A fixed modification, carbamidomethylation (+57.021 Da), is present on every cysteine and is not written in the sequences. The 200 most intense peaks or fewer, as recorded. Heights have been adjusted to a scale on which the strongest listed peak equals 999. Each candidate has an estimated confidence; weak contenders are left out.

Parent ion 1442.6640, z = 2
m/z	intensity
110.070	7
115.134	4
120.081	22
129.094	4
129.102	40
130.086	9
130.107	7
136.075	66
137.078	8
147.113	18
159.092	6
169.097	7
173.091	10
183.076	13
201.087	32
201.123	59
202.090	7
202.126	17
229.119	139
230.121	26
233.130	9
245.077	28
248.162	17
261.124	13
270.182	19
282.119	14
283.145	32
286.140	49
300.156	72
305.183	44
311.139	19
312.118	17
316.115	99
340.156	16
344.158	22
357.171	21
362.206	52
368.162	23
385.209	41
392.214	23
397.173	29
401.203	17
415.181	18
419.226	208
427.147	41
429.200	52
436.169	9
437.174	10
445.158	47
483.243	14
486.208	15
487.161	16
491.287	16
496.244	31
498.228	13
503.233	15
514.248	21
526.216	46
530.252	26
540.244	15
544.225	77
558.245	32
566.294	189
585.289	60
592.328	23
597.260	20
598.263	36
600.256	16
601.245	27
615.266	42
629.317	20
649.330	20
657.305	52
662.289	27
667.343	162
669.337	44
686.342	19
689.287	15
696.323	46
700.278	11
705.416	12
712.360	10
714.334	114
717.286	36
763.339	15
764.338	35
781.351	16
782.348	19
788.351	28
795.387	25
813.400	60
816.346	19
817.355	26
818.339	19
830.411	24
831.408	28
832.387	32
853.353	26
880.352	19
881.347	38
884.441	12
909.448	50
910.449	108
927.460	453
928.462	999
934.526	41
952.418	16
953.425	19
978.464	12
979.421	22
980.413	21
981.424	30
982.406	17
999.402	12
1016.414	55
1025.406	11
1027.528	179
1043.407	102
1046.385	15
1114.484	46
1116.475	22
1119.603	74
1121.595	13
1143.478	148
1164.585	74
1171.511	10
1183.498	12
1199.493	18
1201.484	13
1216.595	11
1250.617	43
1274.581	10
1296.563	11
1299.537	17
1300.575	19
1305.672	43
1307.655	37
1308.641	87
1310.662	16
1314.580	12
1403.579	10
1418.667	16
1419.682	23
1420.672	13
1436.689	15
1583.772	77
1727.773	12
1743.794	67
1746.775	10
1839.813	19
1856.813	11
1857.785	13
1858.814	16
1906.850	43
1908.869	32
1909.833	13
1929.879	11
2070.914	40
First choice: VEAEDLGVYFCSQVTHVPWTFGGGTK, highly likely
Theoretical neutral mass: 2883.3538 Da | Backbone bonds with an ion: 14 of 25 | Residues the ladder does not order: V1-E2, Y9-W19
Labelled peaks:
- y1, 147.113
- y2, 248.162
- y3, 305.183
- y4, 362.206
- y5, 419.226
- y6, 566.294
- y7, 667.343
- b2, 229.119
- b3, 300.156
- b4, 429.200
- b5, 544.225
- b6, 657.305
- b7, 714.334
- b8, 813.400
- y1-H2O, 129.102
- y1-NH3, 130.086
- y7-H2O, 649.330
- b5-H2O, 526.216
- b7-H2O, 696.323
- b8-H2O, 795.387
- a2, 201.123
- a4, 401.203
- a6, 629.317
- LGV internal, 270.182
- DLG internal, 286.140
- AED internal, 316.115
- DLGV internal, 385.209
- EDLG internal, 415.181
- EAED internal, 445.158
- H immonium, 110.070
- F immonium, 120.081
- Y immonium, 136.075
- W immonium, 159.092
- y1-H2O 13C, 130.107
- Y immonium 13C, 137.078
- a2 13C, 202.126
- b2 13C, 230.121

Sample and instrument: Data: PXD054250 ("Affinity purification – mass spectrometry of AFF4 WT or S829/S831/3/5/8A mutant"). Conditions of this sample: organism: Homo sapiens; strain: HEK293T; material: cells; treatment: insulin; dose: 100 nM; time: 30 min; extract: anti-FLAG immunoprecipitation. Protein cleavage by trypsin. Analysis was carried out on Orbitrap Fusion Lumos. These are deconvoluted peaks, so an ion of higher charge, the precursor included, can appear at its 1+ m/z.